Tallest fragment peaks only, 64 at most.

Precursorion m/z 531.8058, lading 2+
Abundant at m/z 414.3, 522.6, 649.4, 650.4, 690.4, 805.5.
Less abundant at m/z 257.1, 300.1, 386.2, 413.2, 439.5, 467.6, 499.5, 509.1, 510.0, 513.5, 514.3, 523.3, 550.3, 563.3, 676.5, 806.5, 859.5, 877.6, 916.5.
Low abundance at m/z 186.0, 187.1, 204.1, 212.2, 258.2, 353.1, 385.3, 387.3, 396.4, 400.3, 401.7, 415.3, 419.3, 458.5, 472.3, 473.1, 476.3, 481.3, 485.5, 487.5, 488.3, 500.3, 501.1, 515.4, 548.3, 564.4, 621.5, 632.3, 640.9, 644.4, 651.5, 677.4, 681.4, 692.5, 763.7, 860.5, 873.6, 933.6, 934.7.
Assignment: (+57.02)-AGNIHVPIGK
Match probability: 0.85
Modified residues: carbamidomethylation on the N-terminus
Monoisotopic mass: 1061.5982 Da
Error: -1.1 ppm
Intensity explained: 50%
From protein: Large ribosomal subunit protein uL1 (rplA, Q06797)
Species: Bacillus subtilis
Precursor neutral mass: 1061.597 Da
Order not shown by the fragments: P7-I8
Fragment annotation: {"b2": 186.0, "y2-NH3": 187.1, "y2": 204.1, "y5++": 257.1, "b3": 300.1, "a4": 385.3, "b4": 413.2, "y4": 414.3, "y4 13C": 415.3, "y8++": 439.5, "y5": 513.5, "prec-H2O++": 522.6, "b5": 550.3, "b6-NH3": 632.3, "b6": 649.4, "y6": 650.4, "y6 13C": 651.5, "b8": 859.5, "y8": 877.6, "b9": 916.5, "y9": 934.7}

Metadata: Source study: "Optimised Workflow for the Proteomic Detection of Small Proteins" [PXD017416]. Organism(s): Bacillus subtilis subsp. subtilis str. 168. Sample conditions: strain: 168 trp+; material: cells; extract: Lys-C digest; method: LTQ Orbitrap Elite, CID. Ions fragmented via CID. Fragments were measured at unit resolution, so match them within 0.5 m/z.